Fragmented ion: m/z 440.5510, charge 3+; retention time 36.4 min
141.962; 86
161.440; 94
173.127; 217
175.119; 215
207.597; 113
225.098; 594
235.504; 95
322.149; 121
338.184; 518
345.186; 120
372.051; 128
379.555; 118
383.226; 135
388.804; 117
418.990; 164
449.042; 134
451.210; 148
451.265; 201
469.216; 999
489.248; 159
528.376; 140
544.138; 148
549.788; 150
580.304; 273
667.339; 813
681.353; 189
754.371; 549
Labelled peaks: 469.216 [b(4)] | 667.339 [y(5)] | 225.098 [b(2)] | 754.371 [y(6)] | 338.184 [y(2)] | 580.304 [y(4)] | 175.119 [y(1)] | 451.265 [y(3)] | 451.210 [b(4)-H2O] | 322.149 [b(3)]
Leading candidate: HSPFPSSEIYR (near certain)
PTMs: none
Share of listed intensity explained: 66%
Bond coverage: 9 of 10
Neutral mass: 1318.631 Da
Residues whose order the peaks leave open: H1-S2

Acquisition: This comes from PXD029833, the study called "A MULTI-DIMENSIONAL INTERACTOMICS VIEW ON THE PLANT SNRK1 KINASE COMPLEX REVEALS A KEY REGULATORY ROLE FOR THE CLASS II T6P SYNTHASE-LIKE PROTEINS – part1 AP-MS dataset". The sample originates from Arabidopsis thaliana. Proteins were cut into peptides with trypsin.